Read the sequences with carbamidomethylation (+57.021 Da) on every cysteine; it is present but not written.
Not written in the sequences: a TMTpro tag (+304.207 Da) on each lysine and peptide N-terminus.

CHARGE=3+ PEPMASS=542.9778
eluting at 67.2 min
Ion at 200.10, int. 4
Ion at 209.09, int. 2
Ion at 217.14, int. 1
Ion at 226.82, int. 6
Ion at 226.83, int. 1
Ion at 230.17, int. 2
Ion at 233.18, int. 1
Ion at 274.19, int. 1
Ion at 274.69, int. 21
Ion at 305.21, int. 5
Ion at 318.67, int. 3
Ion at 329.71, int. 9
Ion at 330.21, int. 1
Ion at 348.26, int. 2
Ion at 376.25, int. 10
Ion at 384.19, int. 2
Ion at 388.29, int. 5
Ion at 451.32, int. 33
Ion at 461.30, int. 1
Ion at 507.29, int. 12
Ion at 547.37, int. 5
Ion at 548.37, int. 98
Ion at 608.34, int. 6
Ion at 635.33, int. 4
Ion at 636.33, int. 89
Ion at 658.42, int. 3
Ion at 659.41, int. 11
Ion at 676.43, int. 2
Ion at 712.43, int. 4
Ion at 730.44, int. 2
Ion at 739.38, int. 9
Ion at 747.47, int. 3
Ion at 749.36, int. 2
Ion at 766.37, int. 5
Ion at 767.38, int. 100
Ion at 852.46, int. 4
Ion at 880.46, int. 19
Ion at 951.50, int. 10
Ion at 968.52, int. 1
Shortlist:
1. AMEMLAQPK 0.99
Mods: only the fixed ones
Formula: C59[13C]14H125N13[15N]4O19S2
Cleavages seen: 8 of 8
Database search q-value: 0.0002
Organism: Bdellovibrio bacteriovorus
Stretches of unproven order: none
Matched peaks:
451.32  y1
548.37  y2
274.69  y2++
676.43  y3
747.47  y4
376.25  b1
507.29  b2
636.33  b3
767.38  b4
880.46  b5
951.50  b6
658.42  y3-H2O
659.41  y3-NH3
330.21  y3-NH3++
730.44  y4-NH3
749.36  b4-H2O
348.26  a1
608.34  a3
739.38  a4
852.46  a5
200.10  internal-AQ
305.21  intact tag

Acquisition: The analysed material came from Bdellovibrio bacteriovorus HD100. The sample: strain: HD100 and K-12 MG1655; material: cell pellet; genotype: wild type; medium: Ca/HEPES buffer. Digestion enzyme: trypsin. Mass spectrometer: Orbitrap Fusion Lumos.